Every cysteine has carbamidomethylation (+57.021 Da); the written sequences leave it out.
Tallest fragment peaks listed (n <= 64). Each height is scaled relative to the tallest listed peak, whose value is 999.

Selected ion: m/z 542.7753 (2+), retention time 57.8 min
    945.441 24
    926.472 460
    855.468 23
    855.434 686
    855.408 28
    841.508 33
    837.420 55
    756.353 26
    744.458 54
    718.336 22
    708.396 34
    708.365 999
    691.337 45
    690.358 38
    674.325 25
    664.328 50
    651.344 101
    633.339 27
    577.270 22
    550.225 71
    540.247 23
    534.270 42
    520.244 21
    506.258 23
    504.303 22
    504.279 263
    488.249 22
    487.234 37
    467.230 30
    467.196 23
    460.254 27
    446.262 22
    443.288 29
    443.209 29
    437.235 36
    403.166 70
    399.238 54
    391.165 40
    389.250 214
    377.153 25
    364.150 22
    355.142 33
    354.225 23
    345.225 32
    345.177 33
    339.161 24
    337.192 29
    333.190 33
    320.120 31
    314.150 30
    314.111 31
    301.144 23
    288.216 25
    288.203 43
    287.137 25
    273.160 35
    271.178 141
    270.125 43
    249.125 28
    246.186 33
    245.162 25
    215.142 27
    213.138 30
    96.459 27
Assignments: 288.203 -> y2+ +LR | 389.250 -> y3+ +T | 504.279 -> y4+ +D | 651.344 -> y5+ +F | 708.365 -> y6+ +G | 855.434 -> y7+ +F | 926.472 -> y8+ +A | 271.178 -> y2-NH3+ | 633.339 -> y5-H2O+ | 690.358 -> y6-H2O+ | 691.337 -> y6-NH3+ | 837.420 -> y7-H2O+ | 364.150 -> int. FDT
Candidate: GTAFGFDTLR, probability 0.99
Calculated monoisotopic mass: 1083.5349 Da
Precursor error: +1.0 ppm
Share of listed intensity explained: 66%
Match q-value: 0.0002

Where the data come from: Protease for the digest: trypsin. Instrument used: timsTOF Pro.